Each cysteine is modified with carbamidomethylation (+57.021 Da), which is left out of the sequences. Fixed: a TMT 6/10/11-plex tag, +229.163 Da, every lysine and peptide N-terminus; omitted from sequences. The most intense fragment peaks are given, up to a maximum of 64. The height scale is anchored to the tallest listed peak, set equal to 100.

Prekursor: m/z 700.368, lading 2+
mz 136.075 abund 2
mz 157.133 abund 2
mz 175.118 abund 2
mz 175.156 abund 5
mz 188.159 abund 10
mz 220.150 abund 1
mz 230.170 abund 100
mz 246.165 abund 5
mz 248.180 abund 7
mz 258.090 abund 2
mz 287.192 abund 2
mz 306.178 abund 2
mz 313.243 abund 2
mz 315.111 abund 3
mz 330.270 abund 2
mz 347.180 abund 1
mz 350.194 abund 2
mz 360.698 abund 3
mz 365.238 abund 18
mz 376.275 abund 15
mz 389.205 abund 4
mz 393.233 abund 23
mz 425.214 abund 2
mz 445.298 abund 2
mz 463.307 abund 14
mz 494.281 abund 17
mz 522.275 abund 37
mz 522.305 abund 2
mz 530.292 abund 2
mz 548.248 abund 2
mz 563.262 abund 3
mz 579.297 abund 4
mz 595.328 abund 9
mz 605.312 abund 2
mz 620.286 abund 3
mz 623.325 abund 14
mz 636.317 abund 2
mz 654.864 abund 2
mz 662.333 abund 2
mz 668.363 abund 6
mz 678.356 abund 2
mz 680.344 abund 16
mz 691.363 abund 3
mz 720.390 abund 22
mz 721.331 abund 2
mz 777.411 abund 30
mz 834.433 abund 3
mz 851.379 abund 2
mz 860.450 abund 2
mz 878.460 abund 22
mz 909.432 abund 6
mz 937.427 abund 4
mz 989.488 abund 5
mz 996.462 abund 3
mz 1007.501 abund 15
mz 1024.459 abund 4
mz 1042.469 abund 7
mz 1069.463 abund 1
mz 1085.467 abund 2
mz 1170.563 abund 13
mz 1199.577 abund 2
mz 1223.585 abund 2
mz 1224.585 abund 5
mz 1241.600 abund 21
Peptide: YETGPCSK - very strong, 99%
Chemical formula: C55[13C]8H100N12[15N]2O19S | Backbone bonds with an ion: 6 of 7 | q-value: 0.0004 | Neutral mass: 1398.721 Da
Ion assignments: 376.28 = y1 | 463.31 = y2 | 720.39 = y4 | 360.70 = y4++ | 389.21 = y5++ | 878.46 = y6 | 1007.50 = y7 | 393.23 = b1 | 522.28 = b2 | 623.33 = b3 | 680.34 = b4 | 937.43 = b6 | 1024.46 = b7 | 445.30 = y2-H2O | 860.45 = y6-H2O | 989.49 = y7-H2O | 605.31 = b3-H2O | 662.33 = b4-H2O | 365.24 = a1 | 494.28 = a2 | 595.33 = a3 | 909.43 = a6 | 996.46 = a7 | 691.36 = prec-H2O++ | 258.09 = internal PC | 315.11 = internal GPC | 136.08 = immonium Y | 230.17 = whole tag

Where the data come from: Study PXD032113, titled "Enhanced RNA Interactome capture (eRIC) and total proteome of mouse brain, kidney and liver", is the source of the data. The sample under study is from Mus musculus. Conditions of this sample: strain: C57BL/6J; genotype: wild type. Proteins were proteolysed with trypsin. The mass spectrometer used for acquisition was Orbitrap Fusion Lumos.